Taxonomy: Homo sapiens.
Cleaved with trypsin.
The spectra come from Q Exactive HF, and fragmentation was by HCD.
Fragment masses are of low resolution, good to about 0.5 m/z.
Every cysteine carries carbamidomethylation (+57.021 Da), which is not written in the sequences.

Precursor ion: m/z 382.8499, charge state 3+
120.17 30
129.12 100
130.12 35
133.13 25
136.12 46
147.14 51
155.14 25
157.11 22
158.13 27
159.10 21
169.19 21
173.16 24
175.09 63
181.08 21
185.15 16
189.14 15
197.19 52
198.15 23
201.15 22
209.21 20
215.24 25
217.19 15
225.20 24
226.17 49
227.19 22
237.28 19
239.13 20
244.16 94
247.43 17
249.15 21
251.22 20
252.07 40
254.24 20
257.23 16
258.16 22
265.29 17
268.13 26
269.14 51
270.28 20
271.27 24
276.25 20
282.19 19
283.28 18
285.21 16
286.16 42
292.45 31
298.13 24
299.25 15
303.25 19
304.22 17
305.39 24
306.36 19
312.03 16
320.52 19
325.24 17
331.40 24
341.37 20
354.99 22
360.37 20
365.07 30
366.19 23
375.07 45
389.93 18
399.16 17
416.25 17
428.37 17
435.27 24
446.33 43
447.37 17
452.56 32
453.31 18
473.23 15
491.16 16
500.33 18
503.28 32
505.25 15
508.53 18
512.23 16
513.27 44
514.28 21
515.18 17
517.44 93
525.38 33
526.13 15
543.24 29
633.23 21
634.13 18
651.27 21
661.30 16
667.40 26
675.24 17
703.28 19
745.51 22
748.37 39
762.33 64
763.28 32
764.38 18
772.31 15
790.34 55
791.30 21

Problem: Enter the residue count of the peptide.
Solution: Number of residues: 9.

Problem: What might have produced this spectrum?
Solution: IERPCCSPK 0.99

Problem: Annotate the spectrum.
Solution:
| m/z | ion |
|---|---|
| 129.12 | y1-H2O |
| 147.14 | y1 |
| 226.17 | y2-H2O |
| 244.16 | y2 |
| 331.40 | y3 |
| 375.07 | y6²⁺ |
| 399.16 | b3 |
| 452.56 | b7²⁺ or y7²⁺ |
| 491.16 | y4 |
| 517.44 | y8²⁺ |
| 651.27 | y5 |
| 748.37 | y6 |